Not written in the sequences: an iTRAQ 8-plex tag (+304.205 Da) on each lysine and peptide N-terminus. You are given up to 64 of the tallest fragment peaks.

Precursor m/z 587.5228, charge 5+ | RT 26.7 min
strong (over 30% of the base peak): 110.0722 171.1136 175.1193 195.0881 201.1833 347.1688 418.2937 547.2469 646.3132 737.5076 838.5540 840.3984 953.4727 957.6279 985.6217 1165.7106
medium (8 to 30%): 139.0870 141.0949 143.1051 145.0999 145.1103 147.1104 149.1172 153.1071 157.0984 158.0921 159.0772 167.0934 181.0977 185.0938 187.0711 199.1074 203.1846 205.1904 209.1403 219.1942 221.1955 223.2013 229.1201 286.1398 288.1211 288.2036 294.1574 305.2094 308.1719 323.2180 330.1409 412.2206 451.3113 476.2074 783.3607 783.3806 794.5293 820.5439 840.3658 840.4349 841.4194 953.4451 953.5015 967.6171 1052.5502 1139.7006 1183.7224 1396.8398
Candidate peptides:
- KTFPTVNPTTGEVIGHVAEGDR, 0.99
PTMs: only the fixed ones | Formula: C115[13C]14H209N35[15N]2O40 | Error: -3.1 ppm | Share of listed intensity explained: 68% | Protein: Aldehyde dehydrogenase domain-containing protein (ALDH1B1, A0ABI7WQ65) | Protein positions: 54-75 | Protein's organism: Felis catus
Matched peaks: y1 175.1193, y3 347.1688, y4 476.2074, y5 547.2469, y6 646.3132, y7 783.3806, y8 840.3984, y9 953.4727, y10 1052.5502, b1 737.5076, b2 838.5540, b3 985.6217, b5 1183.7224, b7 1396.8398, y1-17 158.0921, y3-17 330.1409, b2-18 820.5439, b3-18 967.6171, b5-18 1165.7106, a3 957.6279, int(TG) 159.0772, int(GH-28) 167.0934, int(IG) 171.1136, int(PT-18) 181.0977, int(GE) 187.0711, int(GH) 195.0881, int(PT) 199.1074, int(EV) 229.1201, int(GEV) 286.1398, int(TGE) 288.1211, int(GHV) 294.1574, int(IGH) 308.1719, int(PTVN) 412.2206, imm(H) 110.0722, cleaved tag 305.2094

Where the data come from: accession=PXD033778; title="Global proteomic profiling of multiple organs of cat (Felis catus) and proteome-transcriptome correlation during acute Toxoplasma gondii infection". Species: Felis catus. Sample details: time: 7 days post-infection. For digestion, trypsin was used. The instrument was TripleTOF 5600.